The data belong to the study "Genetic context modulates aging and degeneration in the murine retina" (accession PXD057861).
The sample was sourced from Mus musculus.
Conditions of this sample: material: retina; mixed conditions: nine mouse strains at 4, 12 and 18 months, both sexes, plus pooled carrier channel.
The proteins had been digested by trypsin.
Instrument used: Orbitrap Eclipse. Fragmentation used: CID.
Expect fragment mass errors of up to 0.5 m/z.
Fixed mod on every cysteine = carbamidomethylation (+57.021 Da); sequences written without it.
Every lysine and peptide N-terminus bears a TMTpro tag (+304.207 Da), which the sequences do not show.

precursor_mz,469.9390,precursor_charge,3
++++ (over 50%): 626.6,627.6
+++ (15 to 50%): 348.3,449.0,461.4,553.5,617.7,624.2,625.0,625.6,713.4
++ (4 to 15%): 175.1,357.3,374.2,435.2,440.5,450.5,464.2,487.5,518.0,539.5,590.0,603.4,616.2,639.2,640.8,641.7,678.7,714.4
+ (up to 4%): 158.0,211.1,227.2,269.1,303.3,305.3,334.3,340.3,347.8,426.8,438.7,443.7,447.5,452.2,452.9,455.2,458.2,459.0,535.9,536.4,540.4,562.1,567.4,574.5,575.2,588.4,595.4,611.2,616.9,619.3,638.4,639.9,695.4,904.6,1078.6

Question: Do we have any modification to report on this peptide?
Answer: No reportable modification.

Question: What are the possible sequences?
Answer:
* YARPEIAQR (99%)

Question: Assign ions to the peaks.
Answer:
y1: 175.1
b3^2 or y6-18^2: 348.3
y6^2 or y3-17: 357.3
y3: 374.2
a1: 440.5
b5^2: 461.4
parent-18^3: 464.2
y4: 487.5
b6^2: 518.0
b2: 539.5
b2 13C: 540.4
b7^2: 553.5
b8^2: 617.7
y6: 713.4
y6 13C: 714.4

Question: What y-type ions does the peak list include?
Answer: y1, y3, y4 and y6.

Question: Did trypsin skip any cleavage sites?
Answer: Count: 0.

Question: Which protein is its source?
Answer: Retinol-binding protein 3 (Rbp3, P49194), residues 649 to 657.

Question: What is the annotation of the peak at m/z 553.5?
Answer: Identity of m/z 553.5: b7^2 - the first 7 residues (YARPEIA), charge 2+.